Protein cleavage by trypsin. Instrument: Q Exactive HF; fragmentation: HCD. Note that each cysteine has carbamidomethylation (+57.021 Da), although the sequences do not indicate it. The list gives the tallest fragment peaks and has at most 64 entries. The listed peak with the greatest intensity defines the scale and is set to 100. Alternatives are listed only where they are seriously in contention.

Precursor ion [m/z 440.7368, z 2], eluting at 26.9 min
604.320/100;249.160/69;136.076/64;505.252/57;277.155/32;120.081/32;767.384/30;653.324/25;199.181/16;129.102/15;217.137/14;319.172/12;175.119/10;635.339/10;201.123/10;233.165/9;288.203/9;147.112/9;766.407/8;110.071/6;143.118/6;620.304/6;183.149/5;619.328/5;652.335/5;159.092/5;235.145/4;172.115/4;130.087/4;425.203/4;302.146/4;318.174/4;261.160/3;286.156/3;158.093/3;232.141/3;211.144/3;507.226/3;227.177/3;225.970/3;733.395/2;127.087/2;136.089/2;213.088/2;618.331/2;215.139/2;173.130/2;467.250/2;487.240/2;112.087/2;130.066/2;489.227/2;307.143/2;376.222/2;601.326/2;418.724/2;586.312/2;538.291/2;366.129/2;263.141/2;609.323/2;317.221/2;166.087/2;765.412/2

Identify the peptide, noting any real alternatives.
LYVWSGR
Certainty: 0.99

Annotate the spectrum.
immonium R-NH3 112.087
immonium Y 136.076
y1-NH3+ 158.093
immonium W 159.092
y1+ 175.119
y2+ 232.141
internal-YV-CO 235.145
a2+ 249.160
internal-YV 263.141
b2+ 277.155
internal-VW 286.156
y3-NH3+ 302.146
y3+ 319.172
b3+ 376.222
y4-H2O+ 487.240
y4+ 505.252
y5-H2O+ 586.312
y5+ 604.320
y6+ 767.384

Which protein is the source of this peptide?
Host cell factor 1 (hcfc1a, A0A8D3ASL6), residues 339 to 345 (not unique: other genes encoding it, 4).

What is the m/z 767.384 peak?
m/z 767.384 = y6+; the last 6 residues (YVWSGR), charge 1+.